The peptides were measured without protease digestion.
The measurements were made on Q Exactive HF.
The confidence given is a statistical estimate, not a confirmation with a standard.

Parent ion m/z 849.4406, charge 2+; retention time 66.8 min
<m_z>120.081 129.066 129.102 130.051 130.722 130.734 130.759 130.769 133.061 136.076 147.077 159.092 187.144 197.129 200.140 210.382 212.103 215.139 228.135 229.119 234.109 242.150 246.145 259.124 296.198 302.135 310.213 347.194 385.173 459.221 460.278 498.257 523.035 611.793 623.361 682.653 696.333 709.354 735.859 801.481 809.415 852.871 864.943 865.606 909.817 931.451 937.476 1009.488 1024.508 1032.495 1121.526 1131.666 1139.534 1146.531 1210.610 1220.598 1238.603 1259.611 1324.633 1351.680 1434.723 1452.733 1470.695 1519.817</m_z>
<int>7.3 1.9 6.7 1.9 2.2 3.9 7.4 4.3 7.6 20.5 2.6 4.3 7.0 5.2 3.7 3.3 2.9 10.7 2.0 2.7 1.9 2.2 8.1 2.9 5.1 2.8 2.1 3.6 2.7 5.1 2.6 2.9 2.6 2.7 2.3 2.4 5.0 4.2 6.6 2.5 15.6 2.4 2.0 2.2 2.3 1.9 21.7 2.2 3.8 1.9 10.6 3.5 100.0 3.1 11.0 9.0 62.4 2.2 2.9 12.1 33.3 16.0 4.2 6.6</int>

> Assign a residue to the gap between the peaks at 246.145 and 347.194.
Gap of 101.049 observed, consistent with residue mass 101.048 for threonine (T).

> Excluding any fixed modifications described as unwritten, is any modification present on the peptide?
No modifications to list.

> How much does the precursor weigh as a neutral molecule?
1696.867 Da = 2 × (m/z − 1.00728).

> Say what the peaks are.
b10+ at 1139.534 | b11+ at 1238.603 | b13-H2O+ at 1434.723 | b8+ at 937.476 | b13+ at 1452.733 | b7+ at 809.415 | b12+ at 1351.680 | a11+ at 1210.610 | internal LT at 215.139 | b10-H2O+ at 1121.526 | b11-H2O+ at 1220.598 | y2+ at 246.145 | y1+ at 133.061 | internal LT-CO at 187.144 | internal LT-H2O at 197.129 | b6+ at 696.333 | b9+ at 1024.508 | y3+ at 347.194 | b2-H2O+ at 212.103 | internal SDV at 302.135 | y2-NH3+ at 229.119 | y4+ at 460.278 | internal QL at 242.150 | y2-H2O+ at 228.135

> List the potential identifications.
TQLSHEIQSDVLTIN
ID confidence: 0.98
Close rivals: -

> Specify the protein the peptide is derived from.
DNA-directed RNA polymerase II subunit RPB3 (POLR2C, P19387), residues 261 to 275.

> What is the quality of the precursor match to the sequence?
Calc. m/z 849.4389, error +2.0 ppm.

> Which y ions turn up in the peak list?
y1, y2, y3 and y4.